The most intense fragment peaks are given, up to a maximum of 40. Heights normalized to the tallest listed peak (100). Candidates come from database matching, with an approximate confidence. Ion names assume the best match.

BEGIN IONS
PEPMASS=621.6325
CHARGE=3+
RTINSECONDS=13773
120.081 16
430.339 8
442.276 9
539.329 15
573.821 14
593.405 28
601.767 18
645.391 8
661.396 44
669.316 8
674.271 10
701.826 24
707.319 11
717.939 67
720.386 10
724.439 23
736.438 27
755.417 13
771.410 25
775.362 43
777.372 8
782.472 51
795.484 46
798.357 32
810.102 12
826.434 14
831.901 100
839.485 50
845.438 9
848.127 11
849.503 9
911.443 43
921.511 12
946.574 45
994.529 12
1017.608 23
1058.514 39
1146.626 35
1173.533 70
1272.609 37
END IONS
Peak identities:
y(5) 669.316
y(6) +E 798.357
y(7) +L 911.443
y(8) +F 1058.514
y(9) +D 1173.533
y(10) +V 1272.609
Imm-F 120.081
Best match: VFSQEVDFLEEHMPR (fairly high, 90%)
Chemical formula: C83H123N21O26S; Intensity explained: 23%; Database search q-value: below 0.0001

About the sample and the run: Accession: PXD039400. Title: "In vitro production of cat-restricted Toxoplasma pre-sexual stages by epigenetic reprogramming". Species in the dataset: Homo sapiens and Toxoplasma gondii RH. The sample: strain: RH AP2XII-1 mAID / AP2XI-2 mAID; material: infected human foreskin fibroblast cells; genotype: AP2XII-1 and AP2XI-2 conditional double knockdown (auxin-inducible degron); treatment: indole-3-acetic acid (AP2 depletion); time: 48 h; medium: DMEM with 10% fetal bovine serum. Enzymatic digestion was performed using trypsin. Instrument for these spectra: Q Exactive HF.